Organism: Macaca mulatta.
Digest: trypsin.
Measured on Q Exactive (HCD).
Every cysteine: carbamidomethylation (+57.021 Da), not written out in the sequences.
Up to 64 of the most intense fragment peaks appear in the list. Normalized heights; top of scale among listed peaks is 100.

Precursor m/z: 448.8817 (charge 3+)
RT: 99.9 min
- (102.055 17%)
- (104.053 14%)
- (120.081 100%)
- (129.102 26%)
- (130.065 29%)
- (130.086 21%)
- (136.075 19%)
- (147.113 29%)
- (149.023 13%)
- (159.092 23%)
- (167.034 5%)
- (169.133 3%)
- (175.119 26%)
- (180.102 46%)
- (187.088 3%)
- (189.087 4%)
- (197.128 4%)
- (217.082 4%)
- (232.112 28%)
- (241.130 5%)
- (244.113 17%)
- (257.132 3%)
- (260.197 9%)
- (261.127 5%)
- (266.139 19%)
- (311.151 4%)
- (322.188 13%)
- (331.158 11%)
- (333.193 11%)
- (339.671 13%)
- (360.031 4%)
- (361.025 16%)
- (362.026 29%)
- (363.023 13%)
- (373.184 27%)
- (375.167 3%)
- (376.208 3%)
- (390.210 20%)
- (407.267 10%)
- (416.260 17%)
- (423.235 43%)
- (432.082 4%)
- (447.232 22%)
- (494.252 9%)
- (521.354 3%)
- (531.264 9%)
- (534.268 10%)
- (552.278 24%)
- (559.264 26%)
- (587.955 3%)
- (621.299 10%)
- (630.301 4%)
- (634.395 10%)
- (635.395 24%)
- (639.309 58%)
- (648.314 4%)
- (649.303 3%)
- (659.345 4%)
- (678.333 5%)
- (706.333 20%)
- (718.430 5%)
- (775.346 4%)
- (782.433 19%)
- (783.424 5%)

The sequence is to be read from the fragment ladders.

A neutral mass of 1343.623 Da follows from the precursor at m/z 448.8817 with charge 3+.

Reading from the C-terminal end, the y series starts at water plus a proton (19.018):
y1 175.119: +156.101 = R
y2 322.188: +147.069 = F
y3 423.235: +101.047 = T
y4 552.278: +129.043 = E
y5 639.309: +87.031 = S
Subtracting the last y ion from MH+: 705.32 = a gap that this step does not resolve

b series (read from the N-terminus; start 1.007, a proton):
b 373.184: +372.177 = a mass that would fit W + W
b 559.264: +186.080 = W
b 706.333: +147.069 = F

The steps fix [372.177 Da]WFSETFR, where a mass stands for residues that they leave open.

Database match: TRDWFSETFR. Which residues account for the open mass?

The gap of 372.177 is TRD, calculated 372.176.
Its calculated mass is 1343.626 Da, and the precursor gives 1343.623.

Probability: 99%
Matched peaks: E immonium at 102.06, F immonium at 120.08, W immonium at 159.09, y1 at 175.12, b2-NH3 at 241.13, y5-H2O^2 at 311.15, y2 at 322.19, b3 at 373.18, y3 at 423.24, a4 at 531.26, y4-H2O at 534.27, y4 at 552.28, b4 at 559.26, y5-H2O at 621.30, y5 at 639.31, a5 at 678.33, b5 at 706.33, b6-H2O at 775.35